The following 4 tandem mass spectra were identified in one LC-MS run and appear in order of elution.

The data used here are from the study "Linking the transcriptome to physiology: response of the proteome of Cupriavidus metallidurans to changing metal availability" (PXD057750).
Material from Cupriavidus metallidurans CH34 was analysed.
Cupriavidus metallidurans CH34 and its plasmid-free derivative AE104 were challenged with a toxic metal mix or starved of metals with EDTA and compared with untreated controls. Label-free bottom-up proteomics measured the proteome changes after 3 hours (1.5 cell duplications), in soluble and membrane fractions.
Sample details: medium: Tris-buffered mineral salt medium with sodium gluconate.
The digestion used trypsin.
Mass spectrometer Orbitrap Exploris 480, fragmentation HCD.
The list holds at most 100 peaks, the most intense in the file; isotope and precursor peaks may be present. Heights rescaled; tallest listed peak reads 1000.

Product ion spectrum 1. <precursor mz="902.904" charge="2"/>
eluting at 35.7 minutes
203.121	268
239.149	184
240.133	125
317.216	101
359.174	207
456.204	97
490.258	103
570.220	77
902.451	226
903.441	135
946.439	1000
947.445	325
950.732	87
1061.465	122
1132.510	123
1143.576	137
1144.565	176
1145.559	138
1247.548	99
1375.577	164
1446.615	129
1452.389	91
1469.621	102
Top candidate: MVQAGADADPGTQEQMR
Certainty: 0.90
Assigned peaks: y8 = 946.439, y9 = 1061.465, y10 = 1132.510, y11 = 1247.548, y13 = 1375.577, y14 = 1446.615, b3 = 359.174, a2 = 203.121, y8 iso1 = 947.445

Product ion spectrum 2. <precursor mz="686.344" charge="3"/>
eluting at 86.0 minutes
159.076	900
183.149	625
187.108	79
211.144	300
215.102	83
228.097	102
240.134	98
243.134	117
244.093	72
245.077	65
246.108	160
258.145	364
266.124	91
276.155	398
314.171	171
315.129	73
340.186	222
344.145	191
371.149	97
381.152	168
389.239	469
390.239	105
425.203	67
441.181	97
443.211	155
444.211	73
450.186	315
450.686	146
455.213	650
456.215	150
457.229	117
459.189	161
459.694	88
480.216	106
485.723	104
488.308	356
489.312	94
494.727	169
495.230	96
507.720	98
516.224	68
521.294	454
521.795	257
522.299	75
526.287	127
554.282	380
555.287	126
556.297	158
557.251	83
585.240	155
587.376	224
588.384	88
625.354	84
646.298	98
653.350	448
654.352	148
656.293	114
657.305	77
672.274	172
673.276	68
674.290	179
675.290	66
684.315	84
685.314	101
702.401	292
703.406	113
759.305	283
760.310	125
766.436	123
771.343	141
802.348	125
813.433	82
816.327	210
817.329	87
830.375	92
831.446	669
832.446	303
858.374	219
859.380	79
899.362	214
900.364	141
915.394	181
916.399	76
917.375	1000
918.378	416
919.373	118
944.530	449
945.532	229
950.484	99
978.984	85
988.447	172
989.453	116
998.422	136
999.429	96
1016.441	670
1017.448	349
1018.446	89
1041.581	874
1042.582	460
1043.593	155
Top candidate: TGSSGFHQDVPLEDVVIEK
Certainty: 0.99
Assigned peaks: y2 = 276.155, y3 = 389.239, y4 = 488.308, y5 = 587.376, y6 = 702.401, y7 = 831.446, y8 = 944.530, y9 = 1041.581, y9^2 = 521.294, b2 = 159.076, b3 = 246.108, b7 = 674.290, b8 = 802.348, b9 = 917.375, b9^2 = 459.189, b10 = 1016.441, b11^2 = 557.251, y2-H2O = 258.145, y7-H2O = 813.433, b3-H2O = 228.097, b4-H2O = 315.129, b9-H2O = 899.362, b9-H2O^2 = 450.186, b10-H2O = 998.422, a7 = 646.298, a10 = 988.447, internal PL-CO = 183.149, internal DV-CO = 187.108, internal PL = 211.144, internal DV = 215.102, internal LE = 243.134, internal QD = 244.093, internal ED = 245.077, internal HQ = 266.124, internal DVV = 314.171, internal PLE = 340.186, internal EDV = 344.145, internal HQD = 381.152, internal EDVV = 443.211, internal PLED = 455.213, internal LEDV = 457.229, internal HQDV = 480.216, internal PLEDV = 554.282, internal PLEDVV = 653.350, y3 iso1 = 390.239, internal EDVV iso1 = 444.211, b9-H2O^2 iso1 = 450.686, internal PLED iso1 = 456.215, b9^2 iso1 = 459.694, y4 iso1 = 489.312, y9^2 iso1 = 521.795, y9^2 iso2 = 522.299, internal PLEDV iso1 = 555.287, y5 iso1 = 588.384, internal PLEDVV iso1 = 654.352, b7 iso1 = 675.290, y6 iso1 = 703.406, y7 iso1 = 832.446, b9-H2O iso1 = 900.364, b9 iso1 = 918.378, y8 iso1 = 945.532, a10 iso1 = 989.453, b10-H2O iso1 = 999.429, b10 iso1 = 1017.448, b10 iso2 = 1018.446, y9 iso1 = 1042.582, y9 iso2 = 1043.593

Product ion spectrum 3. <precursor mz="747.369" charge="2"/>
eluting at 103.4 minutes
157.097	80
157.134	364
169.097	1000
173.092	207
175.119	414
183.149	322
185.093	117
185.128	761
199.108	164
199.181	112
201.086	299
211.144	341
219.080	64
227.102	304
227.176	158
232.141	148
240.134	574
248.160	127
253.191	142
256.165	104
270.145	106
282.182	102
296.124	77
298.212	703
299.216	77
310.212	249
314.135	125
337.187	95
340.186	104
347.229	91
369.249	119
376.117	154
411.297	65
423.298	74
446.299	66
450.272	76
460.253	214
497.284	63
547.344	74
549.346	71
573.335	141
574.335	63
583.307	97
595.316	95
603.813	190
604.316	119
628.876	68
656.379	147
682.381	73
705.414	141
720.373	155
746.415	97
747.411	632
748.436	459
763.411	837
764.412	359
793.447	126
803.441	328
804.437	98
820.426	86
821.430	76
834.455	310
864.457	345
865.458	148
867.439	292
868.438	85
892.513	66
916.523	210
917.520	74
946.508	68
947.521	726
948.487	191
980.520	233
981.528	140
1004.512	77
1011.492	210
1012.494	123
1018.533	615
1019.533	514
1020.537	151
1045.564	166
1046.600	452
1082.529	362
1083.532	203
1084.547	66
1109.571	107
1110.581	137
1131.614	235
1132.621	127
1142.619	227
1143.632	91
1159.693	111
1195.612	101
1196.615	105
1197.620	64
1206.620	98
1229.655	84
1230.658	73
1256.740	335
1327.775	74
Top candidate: AESPELFM(ox)LGLDR
Certainty: 0.90
Assigned peaks: y1 = 175.119, y4 = 460.253, y5 = 573.335, y6 = 720.373, y7 = 867.439, y8 = 980.520, y9 = 1109.571, y10 = 1206.620, y10^2 = 603.813, b2 = 201.086, y7-CH4SO = 803.441, y8-CH4SO = 916.523, y9-CH4SO = 1045.564, y10-CH4SO = 1142.619, y11-CH4SO = 1229.655, a2 = 173.092, y5 iso1 = 574.335, y10^2 iso1 = 604.316, y7-CH4SO iso1 = 804.437, y7 iso1 = 868.438, y8-CH4SO iso1 = 917.520, y8 iso1 = 981.528, y9 iso1 = 1110.581, y10-CH4SO iso1 = 1143.632, y11-CH4SO iso1 = 1230.658
Further peaks fit a co-eluting peptide: ALLLAM(ox)TPASYIGR (2+, m/z 746.91): b2 = 185.128, y2 = 232.141, b3 = 298.212, b4 = 411.297, y5 = 595.316, y7 = 763.411, y8 = 864.457, y9 = 1011.492, y10 = 1082.529, y11 = 1195.612

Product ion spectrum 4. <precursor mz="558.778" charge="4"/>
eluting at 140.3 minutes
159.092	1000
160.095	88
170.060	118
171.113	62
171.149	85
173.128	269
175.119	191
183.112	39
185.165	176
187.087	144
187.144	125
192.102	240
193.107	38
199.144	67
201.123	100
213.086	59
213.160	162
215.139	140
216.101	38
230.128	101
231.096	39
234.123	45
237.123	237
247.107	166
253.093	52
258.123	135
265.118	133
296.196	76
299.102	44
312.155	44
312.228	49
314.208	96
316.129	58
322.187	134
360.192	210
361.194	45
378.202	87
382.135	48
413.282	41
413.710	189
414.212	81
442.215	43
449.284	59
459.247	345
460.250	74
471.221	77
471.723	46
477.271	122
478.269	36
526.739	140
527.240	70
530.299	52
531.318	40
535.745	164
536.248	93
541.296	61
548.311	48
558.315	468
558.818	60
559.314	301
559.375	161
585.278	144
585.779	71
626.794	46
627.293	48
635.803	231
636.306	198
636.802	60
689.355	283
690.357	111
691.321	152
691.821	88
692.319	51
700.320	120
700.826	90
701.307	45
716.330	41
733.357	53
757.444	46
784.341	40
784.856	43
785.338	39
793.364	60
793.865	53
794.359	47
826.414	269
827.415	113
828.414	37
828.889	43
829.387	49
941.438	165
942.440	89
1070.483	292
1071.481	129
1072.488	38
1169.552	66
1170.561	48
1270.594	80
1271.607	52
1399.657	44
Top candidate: YTLVVAWETVEDHMVHFR
Certainty: 0.99
Assigned peaks: y1 = 175.119, y2 = 322.187, y3 = 459.247, y3^2 = 230.128, y5 = 689.355, y6 = 826.414, y6^2 = 413.710, y7 = 941.438, y7^2 = 471.221, y8 = 1070.483, y8^2 = 535.745, y9 = 1169.552, y9^2 = 585.278, y10 = 1270.594, y10^2 = 635.803, y11^2 = 700.320, y12^2 = 793.364, y13^2 = 828.889, b2 = 265.118, b3 = 378.202, b4 = 477.271, y3-NH3 = 442.215, y8-H2O^2 = 526.739, y10-H2O^2 = 626.794, y10-NH3^2 = 627.293, y11-H2O^2 = 691.321, y12-NH3^2 = 784.856, b2-H2O = 247.107, b3-H2O = 360.192, a2 = 237.123, internal VA = 171.113, internal VV-CO = 171.149, internal TV-CO = 173.128, internal TV-H2O = 183.112, internal LV-CO = 185.165, internal TL-CO = 187.144, internal VV = 199.144, internal TV = 201.123, internal ET-H2O = 213.086, internal LV = 213.160, internal TL = 215.139, internal ET = 231.096, internal DH = 253.093, internal AW = 258.123, internal TLV-H2O = 296.196, internal LVV = 312.228, internal TLV = 314.208, internal WE = 316.129, internal EDH = 382.135, immonium W = 159.092, immonium W iso1 = 160.095, b3-H2O iso1 = 361.194, y6^2 iso1 = 414.212, y3 iso1 = 460.250, y7^2 iso1 = 471.723, y8-H2O^2 iso1 = 527.240, y8^2 iso1 = 536.248, y9^2 iso1 = 585.779, y10^2 iso1 = 636.306, y10^2 iso2 = 636.802, y5 iso1 = 690.357, y11-H2O^2 iso1 = 691.821, y11-H2O^2 iso2 = 692.319, y11^2 iso1 = 700.826, y12^2 iso1 = 793.865, y6 iso1 = 827.415, y6 iso2 = 828.414, y13^2 iso1 = 829.387, y7 iso1 = 942.440, y8 iso1 = 1071.481, y8 iso2 = 1072.488, y9 iso1 = 1170.561, y10 iso1 = 1271.607